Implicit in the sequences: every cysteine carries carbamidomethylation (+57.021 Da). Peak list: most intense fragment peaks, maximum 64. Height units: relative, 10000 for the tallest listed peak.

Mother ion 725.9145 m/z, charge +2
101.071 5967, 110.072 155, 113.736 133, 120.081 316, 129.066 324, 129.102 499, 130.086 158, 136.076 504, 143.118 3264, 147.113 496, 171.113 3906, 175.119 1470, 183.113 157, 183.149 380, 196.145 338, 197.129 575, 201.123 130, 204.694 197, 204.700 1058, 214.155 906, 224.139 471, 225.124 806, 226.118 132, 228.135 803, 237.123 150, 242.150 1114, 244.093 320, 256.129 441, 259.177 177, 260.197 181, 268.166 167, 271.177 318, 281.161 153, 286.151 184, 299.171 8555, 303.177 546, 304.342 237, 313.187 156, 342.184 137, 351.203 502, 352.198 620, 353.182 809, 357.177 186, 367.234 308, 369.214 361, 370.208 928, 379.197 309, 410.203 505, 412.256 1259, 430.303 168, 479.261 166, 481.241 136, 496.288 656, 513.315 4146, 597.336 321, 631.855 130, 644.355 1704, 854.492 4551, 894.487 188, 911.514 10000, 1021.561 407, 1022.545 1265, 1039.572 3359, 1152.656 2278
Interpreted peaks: 101.071: imm Q, 143.118: a2, 171.113: b2, 175.119: y1, 214.155: int QL-CO, 228.135: int VQ, 242.150: int QL, 268.166: int GPI, 271.177: a3, 281.161: b3-H2O, 286.151: y2-NH3, 299.171: b3, 303.177: y2, 342.184: int PIM, 370.208: int QLQ, 412.256: b4, 496.288: y4-NH3, 513.315: y4, 597.336: b6, 644.355: y5, 854.492: y7, 894.487: y8-NH3, 911.514: y8, 1022.545: y9-NH3, 1039.572: y9, 1152.656: y10
Candidate sequences:
1) AVQLQGPIMPIQR, 0.99
Modified residues: none
Monoisotopic mass: 1449.8126 Da
Measured neutral mass: 1449.814 Da

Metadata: Enzyme: trypsin. Acquisition was done on Q Exactive.